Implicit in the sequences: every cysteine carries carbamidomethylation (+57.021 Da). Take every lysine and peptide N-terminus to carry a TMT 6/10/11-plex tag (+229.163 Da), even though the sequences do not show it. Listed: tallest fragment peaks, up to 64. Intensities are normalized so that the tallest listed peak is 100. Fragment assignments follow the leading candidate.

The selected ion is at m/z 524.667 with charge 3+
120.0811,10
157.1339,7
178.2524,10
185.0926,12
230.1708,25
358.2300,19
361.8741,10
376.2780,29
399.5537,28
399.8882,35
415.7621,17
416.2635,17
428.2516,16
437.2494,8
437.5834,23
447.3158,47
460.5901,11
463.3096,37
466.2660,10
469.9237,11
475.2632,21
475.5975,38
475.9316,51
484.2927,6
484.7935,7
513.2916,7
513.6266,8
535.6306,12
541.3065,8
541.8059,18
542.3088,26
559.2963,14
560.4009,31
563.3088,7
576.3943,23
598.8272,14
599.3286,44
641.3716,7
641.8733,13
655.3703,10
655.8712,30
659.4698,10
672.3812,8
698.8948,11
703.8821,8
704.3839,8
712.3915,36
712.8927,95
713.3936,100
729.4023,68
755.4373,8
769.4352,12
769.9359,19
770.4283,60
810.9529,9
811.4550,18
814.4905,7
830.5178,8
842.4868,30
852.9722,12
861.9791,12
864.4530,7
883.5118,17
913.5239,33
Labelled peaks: 729.4023 is b5 | 447.3158 is y2 | 913.5239 is b7 | 560.4009 is y3 | 842.4868 is b6 | 376.2780 is y1 | 230.1708 is tag ion | 559.2963 is b3 | 659.4698 is y4 | 672.3812 is b4 | 814.4905 is a6
Ranking:
#1 AEELGLAVLAK (very high)
Molecular formula: C66[13C]8H128N14[15N]2O20
Calculated mass: 1570.9700 Da
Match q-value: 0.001
Observed mass: 1570.979 Da
Residues whose order the peaks leave open: A1-E3

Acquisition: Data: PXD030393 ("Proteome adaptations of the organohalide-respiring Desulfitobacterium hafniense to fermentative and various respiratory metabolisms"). Sample origin: Desulfitobacterium hafniense DCB-2. Recorded for this sample: strain: DCB-2; material: cells; extract: OFF-Gel peptide fraction; fraction: 02. Digestion of the proteins employed trypsin. These are HCD spectra acquired on Orbitrap Fusion Lumos.